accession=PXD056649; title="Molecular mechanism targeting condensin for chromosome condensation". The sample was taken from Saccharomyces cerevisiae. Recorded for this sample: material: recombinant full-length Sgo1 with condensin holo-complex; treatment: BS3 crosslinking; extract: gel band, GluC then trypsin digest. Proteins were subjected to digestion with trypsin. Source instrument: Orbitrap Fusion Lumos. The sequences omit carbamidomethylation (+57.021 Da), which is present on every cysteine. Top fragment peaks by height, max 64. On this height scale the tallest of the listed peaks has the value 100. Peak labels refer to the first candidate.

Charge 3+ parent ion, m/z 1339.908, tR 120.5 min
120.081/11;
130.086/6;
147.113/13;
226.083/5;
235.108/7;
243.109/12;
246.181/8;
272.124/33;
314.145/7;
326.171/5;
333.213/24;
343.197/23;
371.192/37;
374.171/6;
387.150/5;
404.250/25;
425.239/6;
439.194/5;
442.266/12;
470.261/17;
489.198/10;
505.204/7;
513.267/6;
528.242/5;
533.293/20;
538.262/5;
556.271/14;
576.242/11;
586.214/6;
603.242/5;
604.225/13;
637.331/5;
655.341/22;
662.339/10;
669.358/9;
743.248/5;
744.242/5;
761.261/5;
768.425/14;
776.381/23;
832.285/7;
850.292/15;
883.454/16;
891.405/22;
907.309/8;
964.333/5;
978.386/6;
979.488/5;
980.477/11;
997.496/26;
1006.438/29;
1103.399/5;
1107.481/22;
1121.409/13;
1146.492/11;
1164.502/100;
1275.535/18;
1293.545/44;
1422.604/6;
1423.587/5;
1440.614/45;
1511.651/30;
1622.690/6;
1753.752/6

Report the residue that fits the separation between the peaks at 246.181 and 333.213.
It works out to 87.032, which fits serine (S) (residue mass 87.032).

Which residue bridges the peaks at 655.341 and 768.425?
gap=113.084; residue=leucine or isoleucine (L/I); residue mass=113.084

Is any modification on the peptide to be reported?
No reportable modification.

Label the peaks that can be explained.
120.081 [immonium F]; 130.086 [y1-NH3]; 147.113 [y1]; 243.109 [internal NQ]; 246.181 [y2]; 272.124 [b3]; 314.145 [internal NQA]; 333.213 [y3]; 343.197 [a4]; 371.192 [b4]; 374.171 [internal PFE]; 387.150 [internal DGVD]; 404.250 [y4]; 442.266 [a5]; 470.261 [b5]; 489.198 [internal PFED]; 505.204 [internal DFNQ]; 533.293 [y5]; 604.225 [internal PFEDD]; 637.331 [b8-H2O]; 655.341 [b8]; 662.339 [y6]; 768.425 [b9]; 776.381 [y7]; 883.454 [b10]; 891.405 [y8]; 979.488 [b11-H2O]; 980.477 [b11-NH3]; 997.496 [b11]; 1006.438 [y9]; 1107.481 [y10]; 1146.492 [y11-H2O]; 1164.502 [y11]; 1275.535 [y12-H2O]; 1293.545 [y12]; 1422.604 [y13-H2O]; 1423.587 [y13-NH3]; 1440.614 [y13]; 1511.651 [y14]; 1622.690 [y15-NH3]; 1753.752 [y16]

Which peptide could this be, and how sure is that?
VGDVVGGALDNPFEDDMDGVDFNQAFEGTDDNEEASVK - very strong

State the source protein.
Condensin complex subunit 2 (BRN1, P38170), residues 581 to 618.

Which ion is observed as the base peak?
Ion y11 is the peak at m/z 1164.502: the last 11 residues (GTDDNEEASVK), charge 1+.

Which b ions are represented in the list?
b3, b4, b5, b8, b9, b10 and b11.

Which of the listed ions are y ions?
y1, y2, y3, y4, y5, y6, y7, y8, y9, y10, y11, y12, y13, y14 and y16.